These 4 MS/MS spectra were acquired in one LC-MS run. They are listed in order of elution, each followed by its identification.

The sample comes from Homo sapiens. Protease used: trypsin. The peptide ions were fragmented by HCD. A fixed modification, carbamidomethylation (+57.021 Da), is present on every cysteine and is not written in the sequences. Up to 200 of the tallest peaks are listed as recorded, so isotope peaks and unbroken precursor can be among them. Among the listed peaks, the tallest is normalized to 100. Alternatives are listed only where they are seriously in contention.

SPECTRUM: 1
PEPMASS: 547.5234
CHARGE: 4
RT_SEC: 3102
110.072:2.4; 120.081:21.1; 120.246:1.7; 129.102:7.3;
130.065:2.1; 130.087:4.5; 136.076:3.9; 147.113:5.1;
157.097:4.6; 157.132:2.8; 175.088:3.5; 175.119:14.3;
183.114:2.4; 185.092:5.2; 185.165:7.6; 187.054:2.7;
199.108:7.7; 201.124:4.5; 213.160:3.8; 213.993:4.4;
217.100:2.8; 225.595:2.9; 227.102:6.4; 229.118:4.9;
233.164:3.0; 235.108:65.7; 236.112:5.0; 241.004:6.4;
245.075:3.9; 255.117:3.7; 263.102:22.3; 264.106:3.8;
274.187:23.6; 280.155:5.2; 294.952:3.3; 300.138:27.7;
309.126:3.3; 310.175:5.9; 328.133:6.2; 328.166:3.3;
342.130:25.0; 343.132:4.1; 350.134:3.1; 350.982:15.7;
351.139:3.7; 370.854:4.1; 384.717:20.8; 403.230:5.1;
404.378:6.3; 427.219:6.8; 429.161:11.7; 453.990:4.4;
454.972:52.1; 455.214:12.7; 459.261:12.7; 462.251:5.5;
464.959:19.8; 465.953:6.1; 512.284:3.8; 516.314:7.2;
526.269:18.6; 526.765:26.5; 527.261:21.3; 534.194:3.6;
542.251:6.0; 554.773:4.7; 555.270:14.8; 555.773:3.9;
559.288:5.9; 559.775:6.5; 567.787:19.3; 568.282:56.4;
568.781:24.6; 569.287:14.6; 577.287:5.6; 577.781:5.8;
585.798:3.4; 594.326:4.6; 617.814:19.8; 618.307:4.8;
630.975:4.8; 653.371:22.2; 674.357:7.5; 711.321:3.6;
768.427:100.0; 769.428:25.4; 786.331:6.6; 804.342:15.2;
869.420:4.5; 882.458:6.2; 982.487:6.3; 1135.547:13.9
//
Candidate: DFSPEDIIVTTSNNHIEVR as its M+1 isotope
Conf.: probable, 90%
Alternatives: none close
Theoretical neutral mass: 2185.0651 Da
Matched intensity: 31%
Source protein: Heat shock protein beta-7 (HSPB7, Q9UBY9)
Species: Homo sapiens
Stretches of unproven order: D1-F2, P4-I7, I8-V9, T10-N14
Fragment assignments:
- imm(H), 110.072
- imm(F), 120.081
- y1, 175.119
- a2, 235.108
- a2 M+1, 236.112
- b2, 263.102
- b2 M+1, 264.106
- y2, 274.187
- internal PED, 342.130
- internal PED M+1, 343.132
- b3, 350.134
- y3, 403.230
- internal SPED, 429.161
- internal PEDI, 455.214
- y4, 516.314
- y9-18^2, 526.269
- y9-17^2, 526.765
- y10-17^2, 577.287
- y10^2, 585.798
- y5, 653.371
- b7-18, 786.331
- b7, 804.342

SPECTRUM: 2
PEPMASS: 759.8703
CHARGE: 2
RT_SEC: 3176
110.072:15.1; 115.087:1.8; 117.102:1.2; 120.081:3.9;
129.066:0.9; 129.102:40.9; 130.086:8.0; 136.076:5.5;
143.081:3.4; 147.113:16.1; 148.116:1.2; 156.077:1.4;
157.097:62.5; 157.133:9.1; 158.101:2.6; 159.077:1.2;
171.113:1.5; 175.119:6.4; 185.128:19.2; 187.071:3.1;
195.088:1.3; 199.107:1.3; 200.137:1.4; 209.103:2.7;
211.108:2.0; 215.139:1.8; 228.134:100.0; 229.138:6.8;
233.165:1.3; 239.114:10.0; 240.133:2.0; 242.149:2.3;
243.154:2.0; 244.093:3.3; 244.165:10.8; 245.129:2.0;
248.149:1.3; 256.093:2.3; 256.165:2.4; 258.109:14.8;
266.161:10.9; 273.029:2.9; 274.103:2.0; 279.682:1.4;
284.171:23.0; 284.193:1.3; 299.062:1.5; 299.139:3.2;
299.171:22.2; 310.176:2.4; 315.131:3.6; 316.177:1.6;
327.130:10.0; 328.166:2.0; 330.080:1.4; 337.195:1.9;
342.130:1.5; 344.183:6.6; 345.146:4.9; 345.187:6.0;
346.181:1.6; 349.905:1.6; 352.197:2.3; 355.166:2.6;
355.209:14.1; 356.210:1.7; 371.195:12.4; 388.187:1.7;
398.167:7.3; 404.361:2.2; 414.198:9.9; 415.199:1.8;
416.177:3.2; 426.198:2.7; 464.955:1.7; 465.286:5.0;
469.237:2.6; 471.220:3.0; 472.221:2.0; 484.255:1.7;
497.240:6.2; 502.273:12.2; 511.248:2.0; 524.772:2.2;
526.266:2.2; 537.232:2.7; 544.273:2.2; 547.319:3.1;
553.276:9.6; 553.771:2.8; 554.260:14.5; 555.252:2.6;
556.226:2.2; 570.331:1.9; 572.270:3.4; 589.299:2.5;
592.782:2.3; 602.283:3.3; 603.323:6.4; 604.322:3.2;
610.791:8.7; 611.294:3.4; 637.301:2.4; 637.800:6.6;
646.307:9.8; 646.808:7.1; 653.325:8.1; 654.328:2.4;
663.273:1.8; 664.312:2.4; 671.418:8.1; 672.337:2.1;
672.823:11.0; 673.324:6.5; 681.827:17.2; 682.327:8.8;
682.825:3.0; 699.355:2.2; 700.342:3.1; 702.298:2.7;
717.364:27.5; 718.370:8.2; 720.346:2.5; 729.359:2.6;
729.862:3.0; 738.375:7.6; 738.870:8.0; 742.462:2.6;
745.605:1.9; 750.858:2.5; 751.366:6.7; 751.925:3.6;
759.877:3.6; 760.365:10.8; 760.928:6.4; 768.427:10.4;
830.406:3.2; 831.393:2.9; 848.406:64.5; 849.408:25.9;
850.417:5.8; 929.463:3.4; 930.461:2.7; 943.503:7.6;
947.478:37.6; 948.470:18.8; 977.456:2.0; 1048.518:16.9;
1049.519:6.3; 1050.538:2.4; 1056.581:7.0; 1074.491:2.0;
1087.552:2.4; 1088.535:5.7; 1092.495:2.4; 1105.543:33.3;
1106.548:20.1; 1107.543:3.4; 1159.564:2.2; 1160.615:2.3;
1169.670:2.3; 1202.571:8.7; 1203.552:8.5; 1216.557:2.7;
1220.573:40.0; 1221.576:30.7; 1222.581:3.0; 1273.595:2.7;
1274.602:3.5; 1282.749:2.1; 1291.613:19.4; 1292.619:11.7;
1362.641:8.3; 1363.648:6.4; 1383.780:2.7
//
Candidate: [+43.0058]-LAADGTVMNTFAHK
Conf.: secure, 99%
Alternatives: none close
Theoretical neutral mass: 1517.7297 Da
Precursor mass error: -2.4 ppm
Matched intensity: 73%
Source protein: Heat shock protein beta-7 (HSPB7, Q9UBY9)
Species: Homo sapiens
Stretches of unproven order: none
Fragment assignments:
- imm(H), 110.072
- internal AA-28, 115.087
- imm(F), 120.081
- a1, 129.102
- y1-17, 130.086
- internal AA, 143.081
- y1, 147.113
- y1 M+1, 148.116
- b1, 157.097
- b1 M+1, 158.101
- internal GT, 159.077
- internal AD, 187.071
- a2, 200.137
- internal AH, 209.103
- b2, 228.134
- b2 M+1, 229.138
- internal ADG, 244.093
- internal DGT-18, 256.093
- internal AAD, 258.109
- y2-18, 266.161
- internal DGT, 274.103
- y2, 284.171
- b3, 299.171
- internal AADG, 315.131
- y3, 355.209
- y3 M+1, 356.210
- b4, 414.198
- b4 M+1, 415.199
- b5, 471.220
- b5 M+1, 472.221
- y4, 502.273
- y9^2, 524.772
- y10-18^2, 544.273
- y10^2, 553.276
- b6-18, 554.260
- b6, 572.270
- y11-17^2, 602.283
- y5, 603.323
- y5 M+1, 604.322
- y11^2, 610.791
- y11^2 M+1, 611.294
- y12-18^2, 637.301
- y12-17^2, 637.800
- y12^2, 646.307
- y12^2 M+1, 646.808
- b7-18, 653.325
- b7-18 M+1, 654.328
- y13-18^2, 672.823
- y13-18^2 M+1, 673.324
- y13^2, 681.827
- y13^2 M+1, 682.327
- y13^2 M+2, 682.825
- y6-18, 699.355
- y6-17, 700.342
- y6, 717.364
- y6 M+1, 718.370
- parent-18^2, 750.858
- parent-17^2, 751.366
- parent^2, 759.877
- y7-18, 830.406
- y7, 848.406
- y7 M+1, 849.408
- y7 M+2, 850.417
- y8-18, 929.463
- y8-18 M+1, 930.461
- y8, 947.478
- y9, 1048.518
- y9 M+1, 1049.519
- y10, 1105.543
- y10 M+1, 1106.548
- y10 M+2, 1107.543
- y11-18, 1202.571
- y11-17, 1203.552
- y11, 1220.573
- y11 M+1, 1221.576
- y11 M+2, 1222.581
- y12-18, 1273.595
- y12-18 M+1, 1274.602
- y12, 1291.613
- y12 M+1, 1292.619
- y13, 1362.641
- y13 M+1, 1363.648

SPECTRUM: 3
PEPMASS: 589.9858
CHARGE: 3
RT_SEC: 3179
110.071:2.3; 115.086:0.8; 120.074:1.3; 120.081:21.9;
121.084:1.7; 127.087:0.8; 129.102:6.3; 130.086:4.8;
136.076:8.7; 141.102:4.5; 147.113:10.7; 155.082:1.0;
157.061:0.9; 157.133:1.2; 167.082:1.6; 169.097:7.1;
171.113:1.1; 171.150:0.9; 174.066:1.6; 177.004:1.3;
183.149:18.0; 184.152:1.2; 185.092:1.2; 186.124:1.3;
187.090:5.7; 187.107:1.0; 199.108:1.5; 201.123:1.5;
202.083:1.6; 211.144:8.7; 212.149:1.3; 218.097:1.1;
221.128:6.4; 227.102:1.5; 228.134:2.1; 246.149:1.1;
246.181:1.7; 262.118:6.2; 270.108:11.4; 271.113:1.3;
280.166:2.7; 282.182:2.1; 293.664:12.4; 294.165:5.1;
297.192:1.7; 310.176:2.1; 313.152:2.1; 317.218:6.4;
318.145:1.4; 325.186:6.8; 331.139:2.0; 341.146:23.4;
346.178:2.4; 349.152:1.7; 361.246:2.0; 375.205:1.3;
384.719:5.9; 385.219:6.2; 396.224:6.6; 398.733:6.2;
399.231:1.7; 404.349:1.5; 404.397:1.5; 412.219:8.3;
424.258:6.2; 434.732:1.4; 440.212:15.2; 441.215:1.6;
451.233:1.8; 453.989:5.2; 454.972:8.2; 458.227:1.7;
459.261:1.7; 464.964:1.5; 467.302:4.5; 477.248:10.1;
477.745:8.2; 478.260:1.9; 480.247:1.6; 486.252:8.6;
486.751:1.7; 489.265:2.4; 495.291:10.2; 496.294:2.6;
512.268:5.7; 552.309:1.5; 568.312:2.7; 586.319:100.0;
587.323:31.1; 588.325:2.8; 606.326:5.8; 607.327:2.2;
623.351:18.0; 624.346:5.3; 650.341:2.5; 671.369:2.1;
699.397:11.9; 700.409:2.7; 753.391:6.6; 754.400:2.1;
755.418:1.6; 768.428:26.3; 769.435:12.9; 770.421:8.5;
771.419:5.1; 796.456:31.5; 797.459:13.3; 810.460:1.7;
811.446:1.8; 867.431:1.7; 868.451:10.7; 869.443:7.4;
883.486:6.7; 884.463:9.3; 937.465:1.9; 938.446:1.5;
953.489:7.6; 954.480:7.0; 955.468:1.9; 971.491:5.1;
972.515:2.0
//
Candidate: APLNVQFNSPLPGDAVK as its M+1 isotope
Conf.: probable, 90%
Alternatives: none close
Theoretical neutral mass: 1765.9363 Da
Matched intensity: 70%
Source protein: Filamin-B (FLNB, O75369)
Species: Homo sapiens
Stretches of unproven order: A1-P2, G13-D14
Fragment assignments:
- imm(F), 120.081
- imm(F) M+1, 121.084
- internal PG-28, 127.087
- y1-18, 129.102
- y1-17, 130.086
- a2, 141.102
- y1, 147.113
- internal PG, 155.082
- internal SP-18, 167.082
- b2, 169.097
- internal AV, 171.113
- internal PL-28, 183.149
- internal PL-28 M+1, 184.152
- internal SP, 185.092
- internal NS, 202.083
- internal PL, 211.144
- internal PL M+1, 212.149
- internal LN, 228.134
- y2, 246.181
- internal FN, 262.118
- internal PGD, 270.108
- internal PGD M+1, 271.113
- b3, 282.182
- y6^2, 293.664
- y6^2 M+1, 294.165
- y3, 317.218
- internal PLN, 325.186
- internal FNS-18, 331.139
- internal PGDA, 341.146
- internal FNS, 349.152
- internal VQF, 375.205
- b4, 396.224
- y8^2, 398.733
- y8^2 M+1, 399.231
- internal NSPL, 412.219
- internal PLNV, 424.258
- internal PGDAV, 440.212
- internal PGDAV M+1, 441.215
- internal PLPGD, 480.247
- y5, 489.265
- b5, 495.291
- b5 M+1, 496.294
- y6-18, 568.312
- y6, 586.319
- y6 M+1, 587.323
- y6 M+2, 588.325
- b6-17, 606.326
- b6-17 M+1, 607.327
- b6, 623.351
- y7, 699.397
- b7-17, 753.391
- b7-17 M+1, 754.400
- b7, 770.421
- b7 M+1, 771.419
- y8, 796.456
- y8 M+1, 797.459
- b8-17, 867.431
- y9, 883.486
- b8, 884.463
- b9-18, 953.489
- b9, 971.491

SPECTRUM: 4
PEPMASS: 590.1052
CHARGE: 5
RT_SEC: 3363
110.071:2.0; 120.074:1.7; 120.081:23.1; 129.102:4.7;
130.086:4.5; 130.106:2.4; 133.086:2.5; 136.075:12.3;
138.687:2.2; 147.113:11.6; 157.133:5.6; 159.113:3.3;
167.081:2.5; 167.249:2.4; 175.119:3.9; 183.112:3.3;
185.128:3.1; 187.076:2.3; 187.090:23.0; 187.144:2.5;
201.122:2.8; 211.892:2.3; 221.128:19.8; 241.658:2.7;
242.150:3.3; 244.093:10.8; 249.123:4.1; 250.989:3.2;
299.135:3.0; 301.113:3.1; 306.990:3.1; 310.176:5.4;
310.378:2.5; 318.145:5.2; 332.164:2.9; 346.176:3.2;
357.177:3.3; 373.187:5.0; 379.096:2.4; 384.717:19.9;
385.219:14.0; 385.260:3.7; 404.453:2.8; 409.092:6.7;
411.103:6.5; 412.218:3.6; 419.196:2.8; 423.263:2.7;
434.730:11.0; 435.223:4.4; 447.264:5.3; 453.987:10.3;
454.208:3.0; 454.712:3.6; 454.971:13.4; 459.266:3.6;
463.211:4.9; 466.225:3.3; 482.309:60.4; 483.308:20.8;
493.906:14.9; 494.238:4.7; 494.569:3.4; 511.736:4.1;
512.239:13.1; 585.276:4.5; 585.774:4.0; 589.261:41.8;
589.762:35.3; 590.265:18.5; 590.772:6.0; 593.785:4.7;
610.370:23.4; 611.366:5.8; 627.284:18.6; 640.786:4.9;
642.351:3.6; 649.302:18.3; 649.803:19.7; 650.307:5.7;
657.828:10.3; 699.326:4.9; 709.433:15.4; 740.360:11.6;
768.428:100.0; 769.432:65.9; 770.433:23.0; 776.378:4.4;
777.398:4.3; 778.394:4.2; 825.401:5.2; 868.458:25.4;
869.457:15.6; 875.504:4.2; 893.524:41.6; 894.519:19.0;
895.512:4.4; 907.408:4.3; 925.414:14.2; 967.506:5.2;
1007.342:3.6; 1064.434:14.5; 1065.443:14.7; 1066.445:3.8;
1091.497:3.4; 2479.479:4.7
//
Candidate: FGGEHVPNSPFQVTALAGDQPSVQPPLR as its M+1 isotope
Conf.: probable, 90%
Alternatives: none close
Theoretical neutral mass: 2944.4832 Da
Matched intensity: 37%
Source protein: Filamin-A (FLNA, P21333)
Species: Homo sapiens
Stretches of unproven order: F1-V6, P7-S9, V13-Q20, P21-S22, P26-L27
Fragment assignments:
- imm(H), 110.071
- imm(F), 120.081
- y1, 175.119
- b2-18, 187.090
- y4^2, 241.658
- internal LAG, 242.150
- internal GGE, 244.093
- internal PNS, 299.135
- internal GDQ, 301.113
- internal LAGD, 357.177
- internal PFQ, 373.187
- y3, 385.260
- internal QPSV, 412.218
- y8^2, 447.264
- b9-18^2, 454.208
- b9-18^2 M+1, 454.712
- b9^2, 463.211
- y4, 482.309
- y4 M+1, 483.308
- b10^2, 511.736
- b10^2 M+1, 512.239
- b11^2, 585.276
- b11^2 M+1, 585.774
- y5, 610.370
- b6, 627.284
- b12-17^2, 640.786
- b12^2, 649.302
- b12^2 M+1, 649.803
- b12^2 M+2, 650.307
- y6, 709.433
- b14-18^2, 740.360
- b15-17^2, 776.378
- y8-18, 875.504
- y8, 893.524
- b9-18, 907.408
- b9, 925.414